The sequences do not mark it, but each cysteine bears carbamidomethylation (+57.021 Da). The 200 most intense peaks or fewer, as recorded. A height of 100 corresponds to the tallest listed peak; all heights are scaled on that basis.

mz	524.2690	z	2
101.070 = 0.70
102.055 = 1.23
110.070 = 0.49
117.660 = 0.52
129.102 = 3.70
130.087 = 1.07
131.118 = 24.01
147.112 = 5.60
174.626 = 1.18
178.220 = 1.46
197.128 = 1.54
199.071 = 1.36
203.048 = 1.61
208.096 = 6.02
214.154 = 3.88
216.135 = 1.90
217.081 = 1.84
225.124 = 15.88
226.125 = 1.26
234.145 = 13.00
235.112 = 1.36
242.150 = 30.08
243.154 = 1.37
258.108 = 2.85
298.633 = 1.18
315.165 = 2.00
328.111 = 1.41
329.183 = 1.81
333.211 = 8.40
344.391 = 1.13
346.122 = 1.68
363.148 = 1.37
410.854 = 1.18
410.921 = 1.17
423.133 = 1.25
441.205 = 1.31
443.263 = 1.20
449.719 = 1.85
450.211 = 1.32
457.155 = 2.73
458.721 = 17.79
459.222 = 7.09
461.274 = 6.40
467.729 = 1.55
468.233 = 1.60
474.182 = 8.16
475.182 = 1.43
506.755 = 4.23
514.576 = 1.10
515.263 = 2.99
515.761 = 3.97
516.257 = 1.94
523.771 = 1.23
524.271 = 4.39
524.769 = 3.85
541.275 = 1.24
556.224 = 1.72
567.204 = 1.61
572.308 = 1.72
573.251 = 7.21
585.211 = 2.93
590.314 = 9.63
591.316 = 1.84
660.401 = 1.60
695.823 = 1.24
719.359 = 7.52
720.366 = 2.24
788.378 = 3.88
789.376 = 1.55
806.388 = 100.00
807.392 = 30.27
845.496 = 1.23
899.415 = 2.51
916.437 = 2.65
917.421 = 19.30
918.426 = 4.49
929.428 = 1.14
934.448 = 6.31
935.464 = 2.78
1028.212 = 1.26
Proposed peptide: LQSEEQVSK
Conf.: 99%
Could also be: none close
Calculated monoisotopic mass: 1046.5244 Da | Error: -0.9 ppm | Matched intensity: 80% | Backbone bonds with an ion: 8 of 8
Peak labels:
ion	m/z
imm. Q	101.070
imm. E	102.055
y1-H2O	129.102
y1-NH3	130.087
y1	147.112
int. SE-H2O	199.071
a2	214.154
y2-H2O	216.135
int. SE	217.081
b2-NH3	225.124
b2-NH3 iso1	226.125
y2	234.145
b2	242.150
b2 iso1	243.154
int. EQ	258.108
int. QVS	315.165
int. SEE-H2O	328.111
b3	329.183
y3	333.211
int. SEE	346.122
b4-NH3	441.205
y4-H2O	443.263
y8-H2O^2+	458.721
y8-H2O^2+ iso1	459.222
y4	461.274
y8^2+	467.729
y8^2+ iso1	468.233
int. QSEE	474.182
int. QSEE iso1	475.182
prec-H2O^2+	515.263
prec-NH3^2+	515.761
prec^2+	524.271
prec^2+ iso1	524.769
y5-H2O	572.308
y5	590.314
y5 iso1	591.316
y6	719.359
y6 iso1	720.366
y7-H2O	788.378
y7-H2O iso1	789.376
y7	806.388
y7 iso1	807.392
y8-H2O	916.437
y8-NH3	917.421
y8-NH3 iso1	918.426
y8	934.448

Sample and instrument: Recorded for this sample: run type: standard. How were the ions fragmented? By HCD. The peptides are synthetic standards.